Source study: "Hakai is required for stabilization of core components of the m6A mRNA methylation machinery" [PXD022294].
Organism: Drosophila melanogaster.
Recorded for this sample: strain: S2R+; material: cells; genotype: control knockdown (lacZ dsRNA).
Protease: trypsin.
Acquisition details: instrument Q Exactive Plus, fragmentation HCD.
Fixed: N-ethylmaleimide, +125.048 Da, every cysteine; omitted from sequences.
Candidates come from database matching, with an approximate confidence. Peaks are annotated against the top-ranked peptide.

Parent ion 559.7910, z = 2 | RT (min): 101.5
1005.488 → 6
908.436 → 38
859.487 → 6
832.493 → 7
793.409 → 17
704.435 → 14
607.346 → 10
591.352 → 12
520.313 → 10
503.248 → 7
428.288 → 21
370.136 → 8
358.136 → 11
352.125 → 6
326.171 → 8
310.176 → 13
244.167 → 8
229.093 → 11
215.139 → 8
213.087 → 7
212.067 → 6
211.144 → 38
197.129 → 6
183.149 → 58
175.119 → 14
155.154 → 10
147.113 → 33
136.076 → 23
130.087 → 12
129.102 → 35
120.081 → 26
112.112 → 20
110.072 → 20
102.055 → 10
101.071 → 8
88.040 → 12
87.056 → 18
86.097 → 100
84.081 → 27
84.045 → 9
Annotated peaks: no ion series assigned
Potential peptides: not identified
Observed mass: 1117.567 Da